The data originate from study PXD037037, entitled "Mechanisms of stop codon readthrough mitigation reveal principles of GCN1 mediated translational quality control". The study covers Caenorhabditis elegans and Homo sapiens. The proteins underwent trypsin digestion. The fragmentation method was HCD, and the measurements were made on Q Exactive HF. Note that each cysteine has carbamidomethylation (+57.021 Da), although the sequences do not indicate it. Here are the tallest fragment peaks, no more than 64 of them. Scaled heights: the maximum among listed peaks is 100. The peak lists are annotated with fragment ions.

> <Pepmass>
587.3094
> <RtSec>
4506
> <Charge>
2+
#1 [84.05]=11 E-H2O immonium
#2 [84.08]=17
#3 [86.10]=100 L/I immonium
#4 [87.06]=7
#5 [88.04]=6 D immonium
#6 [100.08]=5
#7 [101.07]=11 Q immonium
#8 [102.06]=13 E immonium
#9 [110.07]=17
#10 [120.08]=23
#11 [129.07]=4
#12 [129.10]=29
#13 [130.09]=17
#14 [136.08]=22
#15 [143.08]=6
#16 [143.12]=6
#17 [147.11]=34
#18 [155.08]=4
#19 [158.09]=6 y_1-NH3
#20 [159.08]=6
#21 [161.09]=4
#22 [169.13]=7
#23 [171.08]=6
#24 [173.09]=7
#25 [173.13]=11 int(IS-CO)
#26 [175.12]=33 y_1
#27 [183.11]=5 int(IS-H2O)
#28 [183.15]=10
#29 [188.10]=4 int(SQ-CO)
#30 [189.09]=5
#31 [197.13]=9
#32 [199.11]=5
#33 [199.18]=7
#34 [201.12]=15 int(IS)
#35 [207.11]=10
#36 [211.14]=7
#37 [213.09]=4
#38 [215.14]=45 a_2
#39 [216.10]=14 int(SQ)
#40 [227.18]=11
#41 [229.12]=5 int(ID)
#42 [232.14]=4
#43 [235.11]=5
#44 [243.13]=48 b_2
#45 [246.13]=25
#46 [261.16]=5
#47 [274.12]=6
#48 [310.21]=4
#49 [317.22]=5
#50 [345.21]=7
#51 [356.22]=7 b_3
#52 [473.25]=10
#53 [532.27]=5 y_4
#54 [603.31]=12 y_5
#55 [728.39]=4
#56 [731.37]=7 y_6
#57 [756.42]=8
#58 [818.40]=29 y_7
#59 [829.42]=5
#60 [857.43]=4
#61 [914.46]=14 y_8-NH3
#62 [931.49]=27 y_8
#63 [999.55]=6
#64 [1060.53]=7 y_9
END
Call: IEISQAEIDR
Chance of being right: 99%
Precursor error: +0.5 ppm | Share of listed intensity explained: 53% | Bonds covered: 7 of 9 | Source protein: Uncharacterized protein B0403.3 (B0403.3, Q11077) | Order not shown by the fragments: E7-D9